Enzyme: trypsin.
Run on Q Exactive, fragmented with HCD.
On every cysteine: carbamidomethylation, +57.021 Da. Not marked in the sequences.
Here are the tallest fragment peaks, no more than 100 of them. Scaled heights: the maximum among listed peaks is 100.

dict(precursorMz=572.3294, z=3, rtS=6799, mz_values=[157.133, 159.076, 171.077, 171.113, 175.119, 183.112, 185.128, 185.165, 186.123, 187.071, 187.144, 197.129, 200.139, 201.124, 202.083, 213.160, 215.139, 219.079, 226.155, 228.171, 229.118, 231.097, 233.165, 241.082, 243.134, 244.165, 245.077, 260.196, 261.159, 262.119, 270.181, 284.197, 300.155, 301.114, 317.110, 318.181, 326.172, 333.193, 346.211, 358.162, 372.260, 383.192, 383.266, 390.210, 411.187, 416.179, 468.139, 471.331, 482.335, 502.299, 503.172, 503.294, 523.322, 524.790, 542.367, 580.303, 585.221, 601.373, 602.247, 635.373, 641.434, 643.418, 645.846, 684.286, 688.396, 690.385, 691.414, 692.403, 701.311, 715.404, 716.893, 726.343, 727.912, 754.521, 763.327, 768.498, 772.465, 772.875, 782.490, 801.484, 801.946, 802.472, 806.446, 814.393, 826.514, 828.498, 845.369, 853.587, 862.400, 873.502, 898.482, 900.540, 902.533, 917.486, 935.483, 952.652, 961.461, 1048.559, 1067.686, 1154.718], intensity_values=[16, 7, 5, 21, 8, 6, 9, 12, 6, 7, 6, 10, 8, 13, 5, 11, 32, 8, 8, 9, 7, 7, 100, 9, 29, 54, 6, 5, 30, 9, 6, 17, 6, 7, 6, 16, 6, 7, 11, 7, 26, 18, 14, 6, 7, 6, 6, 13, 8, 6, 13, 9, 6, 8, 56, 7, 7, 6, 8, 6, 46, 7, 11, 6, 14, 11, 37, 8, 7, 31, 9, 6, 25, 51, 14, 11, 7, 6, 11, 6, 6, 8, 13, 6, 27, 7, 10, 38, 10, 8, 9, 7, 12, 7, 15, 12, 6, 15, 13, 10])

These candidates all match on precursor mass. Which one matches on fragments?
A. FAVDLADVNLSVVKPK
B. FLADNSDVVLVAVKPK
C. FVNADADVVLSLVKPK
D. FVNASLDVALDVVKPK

B. b and y ions matched: 4 for A, 16 for B, 3 for C and 4 for D.

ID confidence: 99%
Ion assignments:
- 244.17: y2
- 372.26: y3
- 471.33: y4
- 542.37: y5
- 641.43: y6
- 754.52: y7
- 853.59: y8
- 952.65: y9
- 1067.69: y10
- 1154.72: y11
- 692.40: y13^2
- 727.91: y14^2
- 261.16: b2
- 763.33: b7
- 862.40: b8
- 961.46: b9
- 226.16: y2-H2O
- 845.37: b8-NH3
- 233.17: a2
- 270.18: internal VAV
- 284.20: internal LVA
- 300.16: internal LAD
- 301.11: internal ADN
- 317.11: internal DNS
- 383.27: internal VLVA
- 416.18: internal NSDV